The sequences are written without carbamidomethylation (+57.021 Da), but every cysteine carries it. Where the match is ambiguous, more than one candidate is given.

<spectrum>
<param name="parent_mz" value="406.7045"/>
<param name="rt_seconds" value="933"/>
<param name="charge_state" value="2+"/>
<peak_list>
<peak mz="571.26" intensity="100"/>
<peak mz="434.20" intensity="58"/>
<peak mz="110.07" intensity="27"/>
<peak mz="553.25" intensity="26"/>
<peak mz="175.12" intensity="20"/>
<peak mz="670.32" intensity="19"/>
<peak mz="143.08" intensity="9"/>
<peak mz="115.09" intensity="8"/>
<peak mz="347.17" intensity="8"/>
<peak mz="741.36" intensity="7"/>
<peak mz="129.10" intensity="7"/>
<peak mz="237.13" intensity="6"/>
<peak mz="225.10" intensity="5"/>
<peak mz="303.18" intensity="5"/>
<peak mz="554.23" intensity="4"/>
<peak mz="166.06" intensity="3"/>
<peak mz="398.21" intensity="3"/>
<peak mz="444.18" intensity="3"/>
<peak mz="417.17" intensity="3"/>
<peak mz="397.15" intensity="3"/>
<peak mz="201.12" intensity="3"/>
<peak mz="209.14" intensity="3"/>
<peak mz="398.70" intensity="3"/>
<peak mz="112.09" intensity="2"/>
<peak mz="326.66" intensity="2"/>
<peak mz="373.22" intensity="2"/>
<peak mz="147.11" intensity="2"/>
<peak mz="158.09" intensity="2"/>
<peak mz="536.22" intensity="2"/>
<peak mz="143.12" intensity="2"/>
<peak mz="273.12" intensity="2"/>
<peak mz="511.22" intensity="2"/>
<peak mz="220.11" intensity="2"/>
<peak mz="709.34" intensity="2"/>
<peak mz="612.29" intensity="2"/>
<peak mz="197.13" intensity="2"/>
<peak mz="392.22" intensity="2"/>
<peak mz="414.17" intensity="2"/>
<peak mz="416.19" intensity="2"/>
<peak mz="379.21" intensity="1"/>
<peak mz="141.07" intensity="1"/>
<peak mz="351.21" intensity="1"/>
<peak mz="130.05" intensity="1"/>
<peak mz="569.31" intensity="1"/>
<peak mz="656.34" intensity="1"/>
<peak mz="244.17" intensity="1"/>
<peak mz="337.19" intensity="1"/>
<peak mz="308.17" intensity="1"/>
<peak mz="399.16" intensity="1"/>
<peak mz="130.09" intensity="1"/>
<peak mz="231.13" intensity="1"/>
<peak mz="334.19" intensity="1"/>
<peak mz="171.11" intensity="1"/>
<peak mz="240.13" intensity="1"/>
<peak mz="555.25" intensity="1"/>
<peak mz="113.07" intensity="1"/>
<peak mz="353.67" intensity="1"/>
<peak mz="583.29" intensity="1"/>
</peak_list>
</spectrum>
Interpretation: AAVHSGDR (0.99)
Molecular formula: C32H53N13O12 | Intensity explained: 83% | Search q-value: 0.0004 | Neutral mass: 811.394 Da | Residues whose order the peaks leave open: G6-D7
Fragment annotation: 175.12 y1, 347.17 y3, 434.20 y4, 571.26 y5, 670.32 y6, 741.36 y7, 143.08 b2, 379.21 b4, 158.09 y1-17, 273.12 y2-17, 416.19 y4-18, 417.17 y4-17, 553.25 y5-18, 554.23 y5-17, 326.66 y6-18^2, 115.09 a2, 351.21 a4, 143.12 internal AV-28, 171.11 internal AV, 209.14 internal VH-28, 225.10 internal HS, 237.13 internal VH, 308.17 internal AVH, 397.15 internal HSGD, 110.07 H immonium, 112.09 R-17 immonium

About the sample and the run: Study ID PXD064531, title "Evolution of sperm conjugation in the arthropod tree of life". Sample details: organism: Cuerna striata; material: spermatostyles (pooled from several males); extract: SDS-PAGE gel slice, in-gel tryptic digest; fraction: gel slice 3. The peptides come from proteins digested with trypsin. Source instrument: Orbitrap Fusion Lumos.